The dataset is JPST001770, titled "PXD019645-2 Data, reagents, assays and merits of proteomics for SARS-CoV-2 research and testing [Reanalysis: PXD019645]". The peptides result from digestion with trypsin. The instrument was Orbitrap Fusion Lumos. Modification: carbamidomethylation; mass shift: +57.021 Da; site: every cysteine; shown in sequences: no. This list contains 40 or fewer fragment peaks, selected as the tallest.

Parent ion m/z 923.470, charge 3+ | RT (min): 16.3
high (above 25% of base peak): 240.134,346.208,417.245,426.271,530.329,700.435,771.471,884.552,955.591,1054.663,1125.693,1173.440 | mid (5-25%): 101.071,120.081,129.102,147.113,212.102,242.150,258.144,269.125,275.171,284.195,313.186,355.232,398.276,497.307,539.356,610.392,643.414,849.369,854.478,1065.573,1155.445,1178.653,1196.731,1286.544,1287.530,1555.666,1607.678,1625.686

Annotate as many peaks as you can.
147.113 (y1 +K), 275.171 (y2 +Q), 346.208 (y3 +A), 417.245 (y4 +A), 530.329 (y5 +L), 643.414 (y6 +L), 700.435 (y7 +G), 771.471 (y8 +A), 884.552 (y9 +L), 955.591 (y10 +A), 1054.663 (y11 +V), 1125.693 (y12 +A), 1196.731 (y13 +A), 258.144 (b2 +EK), 1173.440 (b9), 1286.544 (b10 +I), 129.102 (y1-H2O), 240.134 (b2-H2O), 1155.445 (b9-H2O), 1625.686 (b14-H2O), 849.369 (b15-NH3^2), 242.150 (int IQ), 284.195 (int VAL), 313.186 (int AAVA), 355.232 (int AVAL), 101.071 (Q immonium), 120.081 (F immonium)

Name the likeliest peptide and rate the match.
EKYCTFNDDIQGTAAVALAGLLAAQK
Confidence: confident, 99%